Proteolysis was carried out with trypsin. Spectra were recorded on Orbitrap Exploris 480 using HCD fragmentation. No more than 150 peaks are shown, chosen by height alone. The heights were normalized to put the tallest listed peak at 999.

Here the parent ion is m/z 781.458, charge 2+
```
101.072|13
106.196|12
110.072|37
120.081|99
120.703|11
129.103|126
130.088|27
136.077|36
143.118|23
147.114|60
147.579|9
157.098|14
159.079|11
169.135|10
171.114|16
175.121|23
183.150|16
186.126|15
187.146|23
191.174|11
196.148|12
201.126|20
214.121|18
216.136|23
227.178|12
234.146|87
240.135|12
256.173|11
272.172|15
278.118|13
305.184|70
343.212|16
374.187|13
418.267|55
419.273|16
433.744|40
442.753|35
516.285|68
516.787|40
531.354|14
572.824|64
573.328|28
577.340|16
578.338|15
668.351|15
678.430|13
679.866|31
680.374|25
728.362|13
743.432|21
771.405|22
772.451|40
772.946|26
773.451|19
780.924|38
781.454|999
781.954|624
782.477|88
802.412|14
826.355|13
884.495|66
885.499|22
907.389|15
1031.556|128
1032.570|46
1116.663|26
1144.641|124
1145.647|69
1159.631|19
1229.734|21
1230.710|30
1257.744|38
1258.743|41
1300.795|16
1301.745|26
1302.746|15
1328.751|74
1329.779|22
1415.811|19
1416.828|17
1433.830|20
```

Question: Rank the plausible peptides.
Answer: RVSPETTLFIIASK
Estimated probability: 99%

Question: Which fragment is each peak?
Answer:
147.114: y1
234.146: y2
305.184: y3
418.267: y4
531.354: y5
678.430: y6
256.173: b2
343.212: b3
771.405: b7
884.495: b8
442.753: b8 2+
1031.556: b9
516.285: b9 2+
1144.641: b10
572.824: b10 2+
1257.744: b11
1328.751: b12
1415.811: b13
129.103: y1-H2O
130.088: y1-NH3
216.136: y2-H2O
433.744: b8-H2O 2+
1229.734: a11
772.451: prec-H2O 2+
781.454: prec 2+
159.079: int AS
227.178: int II
120.081: F immonium
419.273: y4 M+1
516.787: b9 2+ M+1
573.328: b10 2+ M+1
772.946: prec-H2O 2+ M+1
773.451: prec-H2O 2+ M+2
781.954: prec 2+ M+1
885.499: b8 M+1
1145.647: b10 M+1
1258.743: b11 M+1

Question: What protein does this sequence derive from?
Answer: Glucose-6-phosphate isomerase (pgi, A0A4P6HNT4, Solidesulfovibrio carbinolicus), residues 193 to 206.

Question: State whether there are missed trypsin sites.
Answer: The sequence shows 1: after R1.

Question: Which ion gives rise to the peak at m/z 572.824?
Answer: m/z 572.824, ion b10 2+, the first 10 residues (RVSPETTLFI), charge 2+.

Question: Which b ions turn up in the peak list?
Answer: b2, b3, b7, b8, b9, b10, b11, b12 and b13.